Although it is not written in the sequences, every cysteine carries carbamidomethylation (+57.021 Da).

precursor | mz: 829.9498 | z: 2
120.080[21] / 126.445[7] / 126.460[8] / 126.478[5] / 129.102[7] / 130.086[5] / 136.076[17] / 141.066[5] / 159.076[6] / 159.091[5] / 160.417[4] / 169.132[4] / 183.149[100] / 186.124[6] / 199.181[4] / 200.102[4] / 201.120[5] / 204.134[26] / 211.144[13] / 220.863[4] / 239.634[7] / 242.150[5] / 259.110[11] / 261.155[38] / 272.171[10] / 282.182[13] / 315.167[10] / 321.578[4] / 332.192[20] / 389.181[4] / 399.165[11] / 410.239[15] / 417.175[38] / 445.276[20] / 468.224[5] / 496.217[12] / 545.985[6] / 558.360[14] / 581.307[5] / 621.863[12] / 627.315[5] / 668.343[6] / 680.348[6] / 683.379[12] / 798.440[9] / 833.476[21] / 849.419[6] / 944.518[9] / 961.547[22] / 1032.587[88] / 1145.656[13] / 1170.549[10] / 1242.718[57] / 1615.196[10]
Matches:
- (-17.03)-QFGTPIAQFQLLQGK | 99%
Modified residues: cyclisation to pyroglutamate on the N-terminus | Theoretical neutral mass: 1657.8828 Da | Precursor error: +1.4 ppm | Share of listed intensity explained: 76% | Bond coverage: 10 of 14 | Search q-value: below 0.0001 | Source protein: Isovaleryl-CoA dehydrogenase (SMACR_05027, A0A8S9A244)
Peak identities:
immonium F	120.080
y1-H2O+	129.102
y1-NH3+	130.086
internal GT-H2O	141.066
internal GT	159.076
internal PI-CO	183.149
y2-H2O+	186.124
internal AQ	200.102
y2+	204.134
internal PI	211.144
internal QL	242.150
b2+	259.110
internal PIA	282.182
y3-NH3+	315.167
y3+	332.192
a4+	389.181
b4-H2O+	399.165
internal PIAQ	410.239
b4+	417.175
y4+	445.276
b5-H2O+	496.217
y5+	558.360
y11++	621.863
b6+	627.315
b7-H2O+	680.348
y7+	833.476
y8-NH3+	944.518
y8+	961.547
y9+	1032.587
y10+	1145.656
y11+	1242.718

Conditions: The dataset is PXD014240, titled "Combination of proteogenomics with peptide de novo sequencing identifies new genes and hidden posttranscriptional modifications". Taxonomy: Sordaria macrospora. Experimental condition: strain: R19027 (wild type); genotype: wild type; genome: PRJNA391581; material: mycelium; time: 7 days; medium: BMM liquid medium; method: trypsin digestion, pH 8. For digestion, trypsin was used.